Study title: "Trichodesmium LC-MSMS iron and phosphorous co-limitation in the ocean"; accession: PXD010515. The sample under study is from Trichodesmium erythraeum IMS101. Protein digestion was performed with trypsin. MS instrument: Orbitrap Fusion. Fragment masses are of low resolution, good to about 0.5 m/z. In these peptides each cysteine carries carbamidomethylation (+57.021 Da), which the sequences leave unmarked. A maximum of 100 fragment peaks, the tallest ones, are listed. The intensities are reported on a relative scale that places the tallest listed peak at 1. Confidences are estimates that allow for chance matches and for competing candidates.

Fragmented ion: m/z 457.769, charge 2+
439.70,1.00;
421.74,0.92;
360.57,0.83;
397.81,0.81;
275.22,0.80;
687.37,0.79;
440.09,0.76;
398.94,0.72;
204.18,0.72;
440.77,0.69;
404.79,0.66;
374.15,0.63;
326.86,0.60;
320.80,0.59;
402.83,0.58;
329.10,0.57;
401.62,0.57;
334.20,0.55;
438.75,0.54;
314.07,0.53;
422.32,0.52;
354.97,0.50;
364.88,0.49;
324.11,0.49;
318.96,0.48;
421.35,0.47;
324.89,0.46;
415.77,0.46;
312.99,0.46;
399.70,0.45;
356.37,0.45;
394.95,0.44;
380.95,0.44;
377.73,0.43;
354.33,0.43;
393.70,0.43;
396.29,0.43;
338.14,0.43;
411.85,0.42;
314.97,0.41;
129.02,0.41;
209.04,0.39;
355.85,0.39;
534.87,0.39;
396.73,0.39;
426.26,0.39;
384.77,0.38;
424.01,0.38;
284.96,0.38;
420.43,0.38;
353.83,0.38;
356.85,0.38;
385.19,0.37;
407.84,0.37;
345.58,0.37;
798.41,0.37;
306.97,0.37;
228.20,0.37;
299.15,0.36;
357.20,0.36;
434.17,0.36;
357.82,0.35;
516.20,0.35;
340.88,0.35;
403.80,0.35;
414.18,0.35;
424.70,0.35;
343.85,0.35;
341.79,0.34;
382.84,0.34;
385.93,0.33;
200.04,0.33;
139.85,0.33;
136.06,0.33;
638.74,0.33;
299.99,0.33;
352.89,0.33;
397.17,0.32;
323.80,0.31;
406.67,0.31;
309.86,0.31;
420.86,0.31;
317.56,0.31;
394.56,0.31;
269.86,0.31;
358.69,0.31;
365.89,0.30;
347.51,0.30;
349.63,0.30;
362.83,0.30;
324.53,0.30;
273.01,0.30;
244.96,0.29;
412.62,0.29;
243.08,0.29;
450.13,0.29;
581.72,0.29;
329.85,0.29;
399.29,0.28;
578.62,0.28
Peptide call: VQAEIVAGK
Certainty: probable, 90%
Alternatives: none close
PTMs: none
Matched intensity: 10%
Species: Trichodesmium erythraeum
Measured neutral mass: 913.523 Da
Order taken from the database: V1-Q2, E4-I5, G8-K9
Interpreted peaks:
200.04 a2
204.18 y2
228.20 b2
275.22 y3
299.15 b3
374.15 y4
399.29 y8-H2O++
687.37 y7